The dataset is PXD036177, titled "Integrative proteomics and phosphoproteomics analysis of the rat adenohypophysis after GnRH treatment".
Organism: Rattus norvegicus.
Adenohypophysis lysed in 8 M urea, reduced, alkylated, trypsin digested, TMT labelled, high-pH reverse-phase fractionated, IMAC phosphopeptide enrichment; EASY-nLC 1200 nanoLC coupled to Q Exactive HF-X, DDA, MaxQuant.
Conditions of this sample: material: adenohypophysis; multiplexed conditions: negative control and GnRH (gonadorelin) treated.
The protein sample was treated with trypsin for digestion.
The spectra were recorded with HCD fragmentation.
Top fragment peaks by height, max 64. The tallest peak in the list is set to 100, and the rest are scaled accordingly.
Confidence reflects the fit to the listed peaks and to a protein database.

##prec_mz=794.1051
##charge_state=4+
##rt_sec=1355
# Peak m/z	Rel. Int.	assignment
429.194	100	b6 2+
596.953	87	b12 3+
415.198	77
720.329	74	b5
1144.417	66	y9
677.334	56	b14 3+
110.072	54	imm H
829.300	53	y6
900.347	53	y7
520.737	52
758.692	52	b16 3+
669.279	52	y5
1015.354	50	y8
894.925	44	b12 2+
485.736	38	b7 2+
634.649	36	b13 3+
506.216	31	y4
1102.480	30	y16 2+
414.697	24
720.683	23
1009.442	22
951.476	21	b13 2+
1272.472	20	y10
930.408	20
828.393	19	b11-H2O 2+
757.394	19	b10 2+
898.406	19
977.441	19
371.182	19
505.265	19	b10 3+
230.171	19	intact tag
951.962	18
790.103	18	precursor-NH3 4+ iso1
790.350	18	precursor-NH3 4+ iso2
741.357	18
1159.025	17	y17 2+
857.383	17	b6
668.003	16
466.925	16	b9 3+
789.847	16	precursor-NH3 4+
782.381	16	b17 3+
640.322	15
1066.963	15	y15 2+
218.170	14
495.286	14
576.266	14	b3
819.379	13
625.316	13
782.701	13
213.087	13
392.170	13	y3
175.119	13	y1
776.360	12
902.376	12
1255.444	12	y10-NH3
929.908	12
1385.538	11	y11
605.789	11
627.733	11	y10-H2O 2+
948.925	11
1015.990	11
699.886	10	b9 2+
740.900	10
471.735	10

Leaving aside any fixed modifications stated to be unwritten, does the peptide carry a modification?
Yes, it has a TMT 6/10/11-plex tag on the N-terminus, carbamidomethylation on C1, a TMT 6/10/11-plex tag on K9, carbamidomethylation on C11, carbamidomethylation on C18 and carbamidomethylation on C21.

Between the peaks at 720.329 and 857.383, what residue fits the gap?
Subtraction gives 137.054, which matches the residue mass of histidine (H) (137.059).

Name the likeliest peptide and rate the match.
[+229.1629]-C[+57.0215]GESGHLAK[+229.1629]DC[+57.0215]DLQEDAC[+57.0215]YNC[+57.0215]GR
How sure: almost certain